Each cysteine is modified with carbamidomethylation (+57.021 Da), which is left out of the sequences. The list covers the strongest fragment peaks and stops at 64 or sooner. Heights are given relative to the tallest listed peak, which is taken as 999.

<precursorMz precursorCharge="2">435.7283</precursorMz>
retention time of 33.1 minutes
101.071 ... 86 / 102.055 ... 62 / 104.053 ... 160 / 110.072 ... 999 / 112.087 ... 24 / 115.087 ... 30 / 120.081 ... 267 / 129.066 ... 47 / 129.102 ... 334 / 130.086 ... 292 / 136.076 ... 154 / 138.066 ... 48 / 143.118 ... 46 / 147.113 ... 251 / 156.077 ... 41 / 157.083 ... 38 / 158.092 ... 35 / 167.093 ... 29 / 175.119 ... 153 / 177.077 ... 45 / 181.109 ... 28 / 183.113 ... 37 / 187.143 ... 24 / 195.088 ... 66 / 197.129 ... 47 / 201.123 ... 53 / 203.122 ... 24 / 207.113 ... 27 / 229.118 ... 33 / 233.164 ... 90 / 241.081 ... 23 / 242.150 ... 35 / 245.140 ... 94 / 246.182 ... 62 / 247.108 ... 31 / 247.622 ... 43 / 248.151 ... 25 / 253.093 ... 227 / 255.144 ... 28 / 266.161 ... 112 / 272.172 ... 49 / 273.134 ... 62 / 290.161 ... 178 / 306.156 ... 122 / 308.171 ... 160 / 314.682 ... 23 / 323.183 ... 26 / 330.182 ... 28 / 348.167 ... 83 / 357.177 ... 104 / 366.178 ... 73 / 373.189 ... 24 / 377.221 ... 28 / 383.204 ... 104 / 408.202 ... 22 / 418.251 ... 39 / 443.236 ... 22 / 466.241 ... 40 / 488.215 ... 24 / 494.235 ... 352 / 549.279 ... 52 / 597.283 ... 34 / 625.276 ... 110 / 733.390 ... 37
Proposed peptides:
1. HDLQMVK	almost certain, 98%
PTMs: none | Formula: C37H63N11O11S | Theoretical neutral mass: 869.4429 Da | Mass error: -1.0 ppm | Intensity explained: 58% | Precursor neutral mass: 869.442 Da | Specificity: one end was not made by the enzyme | Order not shown by the fragments: none
Peak labels: 101.07 [Imm-Q], 104.05 [Imm-M], 110.07 [Imm-H], 129.10 [y1-H2O], 130.09 [y1-NH3], 147.11 [y1], 201.12 [internal DL-CO], 229.12 [internal DL], 242.15 [internal LQ], 246.18 [y2], 247.62 [b4++], 253.09 [b2], 348.17 [b3-H2O], 357.18 [internal DLQ], 366.18 [b3], 373.19 [internal LQM], 377.22 [y3], 466.24 [a4], 488.22 [internal DLQM], 494.24 [b4], 597.28 [a5], 625.28 [b5], 733.39 [y6]

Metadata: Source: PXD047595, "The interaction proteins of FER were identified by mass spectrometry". The material is from Arabidopsis thaliana. Conditions of this sample: genotype: FER-GFP transgenic; treatment: FER-GFP pull-down. Proteolytic enzyme: trypsin. Which instrument and fragmentation? Q Exactive Plus and HCD.